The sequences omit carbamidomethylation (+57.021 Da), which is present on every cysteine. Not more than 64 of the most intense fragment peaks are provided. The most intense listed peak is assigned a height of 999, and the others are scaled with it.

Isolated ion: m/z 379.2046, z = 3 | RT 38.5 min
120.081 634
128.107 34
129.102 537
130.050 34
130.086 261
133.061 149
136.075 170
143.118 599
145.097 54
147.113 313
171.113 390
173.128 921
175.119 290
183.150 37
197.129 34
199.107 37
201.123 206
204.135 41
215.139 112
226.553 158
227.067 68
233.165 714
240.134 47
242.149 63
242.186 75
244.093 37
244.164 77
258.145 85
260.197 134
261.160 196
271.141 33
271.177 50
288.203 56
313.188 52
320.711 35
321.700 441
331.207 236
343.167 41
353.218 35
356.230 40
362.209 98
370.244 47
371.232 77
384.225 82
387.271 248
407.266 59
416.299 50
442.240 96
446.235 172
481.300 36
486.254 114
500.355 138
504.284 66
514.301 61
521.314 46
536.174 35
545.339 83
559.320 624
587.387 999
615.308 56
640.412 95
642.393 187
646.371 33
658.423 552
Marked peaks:
  147.113 y1
  260.197 y2
  407.266 y3
  204.135 y3++
  521.314 y4
  261.160 y4++
  242.186 b2
  371.232 b3
  486.254 b4
  615.308 b5
  129.102 y1-H2O
  130.086 y1-NH3
  504.284 y4-NH3
  353.218 b3-H2O
  120.081 Imm-F
Best hit: KLEDENFLK (confidence 99%)
Chemical formula: C51H82N12O17 | Calculated monoisotopic mass: 1134.5921 Da | Precursor error: -0.1 ppm | Share of listed intensity explained: 23% | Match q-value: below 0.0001 | Protein: Valine--tRNA ligase (valS, H9UBI1) | Protein positions: 824-832 | Taxon: Fervidobacterium pennivorans | Observed mass: 1134.592 Da | Residues the ladder does not order: K1-L2
Probably mixed in: VASIVLR [z=2] - b2 171.113, y1 175.119, b3 258.145, y2 288.203, y3 387.271, y4 500.355, y5 587.387, y6 658.423

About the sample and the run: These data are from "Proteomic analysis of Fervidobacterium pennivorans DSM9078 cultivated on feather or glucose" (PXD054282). The sample is from Fervidobacterium pennivorans DSM 9078. Experimental condition: strain: DSM 9078; genome: CP003260. Peptides were produced with trypsin as the protease. Instrument | Orbitrap Exploris 480.